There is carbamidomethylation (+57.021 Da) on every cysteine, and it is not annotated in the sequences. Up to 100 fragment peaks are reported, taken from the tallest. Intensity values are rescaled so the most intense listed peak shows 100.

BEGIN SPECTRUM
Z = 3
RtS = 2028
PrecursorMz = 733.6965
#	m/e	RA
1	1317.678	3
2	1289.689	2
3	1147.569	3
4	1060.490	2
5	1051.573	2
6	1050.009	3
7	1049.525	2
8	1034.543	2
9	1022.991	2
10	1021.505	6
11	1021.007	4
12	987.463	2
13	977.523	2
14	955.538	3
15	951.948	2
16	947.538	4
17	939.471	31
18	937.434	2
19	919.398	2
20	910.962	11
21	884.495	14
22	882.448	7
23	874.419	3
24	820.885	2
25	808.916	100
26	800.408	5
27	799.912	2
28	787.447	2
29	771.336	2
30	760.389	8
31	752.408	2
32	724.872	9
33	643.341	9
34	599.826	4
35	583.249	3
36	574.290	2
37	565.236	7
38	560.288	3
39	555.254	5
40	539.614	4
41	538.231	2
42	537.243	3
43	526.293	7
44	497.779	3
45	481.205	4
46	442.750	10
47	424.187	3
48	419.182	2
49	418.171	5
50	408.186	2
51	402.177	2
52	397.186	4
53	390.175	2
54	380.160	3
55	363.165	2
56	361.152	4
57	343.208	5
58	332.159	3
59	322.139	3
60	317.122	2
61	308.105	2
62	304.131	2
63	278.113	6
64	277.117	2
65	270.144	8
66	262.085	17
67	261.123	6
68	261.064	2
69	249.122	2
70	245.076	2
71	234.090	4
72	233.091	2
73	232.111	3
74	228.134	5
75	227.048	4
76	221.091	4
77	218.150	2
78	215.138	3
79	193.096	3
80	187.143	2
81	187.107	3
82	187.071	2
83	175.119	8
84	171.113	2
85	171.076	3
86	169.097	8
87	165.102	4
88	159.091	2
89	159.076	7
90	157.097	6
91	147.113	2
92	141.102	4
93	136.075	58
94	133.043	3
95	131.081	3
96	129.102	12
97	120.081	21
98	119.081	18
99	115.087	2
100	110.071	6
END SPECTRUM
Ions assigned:
175.12: y1 +R
343.21: y3 +PA
497.78: y10^2
1051.57: y11 +G
526.29: y11^2
599.83: y12^2 +F
643.34: y13^2 +S
724.87: y14^2 +Y
760.39: y15^2 +A
808.92: y16^2 +P
882.45: y17^2 +F
910.96: y18^2 +G
939.47: y19^2 +G
1021.01: y20^2 +Y
159.08: b2 +TG
322.14: b3 +Y
583.25: b6 +GGF
752.41: y7-NH3
977.52: y10-NH3
1034.54: y11-NH3
799.91: y16-H2O^2
800.41: y16-NH3^2
304.13: b3-H2O
361.15: b4-H2O
418.17: b5-H2O
565.24: b6-H2O
131.08: a2
555.25: a6
129.10: int VG-CO
141.10: int PA-CO
157.10: int VG
169.10: int PA
193.10: int GY-CO
221.09: int GY
278.11: int GYG
332.16: int PAY
120.08: imm. F
136.08: imm. Y
1021.51: y20^2 iso1
Peptide call: TGYGGFPAYSFGPGANVGRPAR
Posterior probability: 99%
Close rivals: -
Modifications: none
Formula: C100H143N29O28
Monoisotopic mass: 2198.0657 Da
Error: +0.9 ppm
Source protein: Collagen alpha-1(XV) chain (COL15A1, P39059)
Position in protein: 59-80
Precursor neutral mass: 2198.068 Da
Residues the ladder does not order: T1-G2, P13-R19, P20-A21

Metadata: The sample was sourced from Homo sapiens. Sample conditions: material: urine; clinical group: healthy; extract: protein fraction (ultrafiltration retentate, digested); fraction: fraction 6; method: LC-MS/MS, Q Exactive. Fragmentation type: HCD.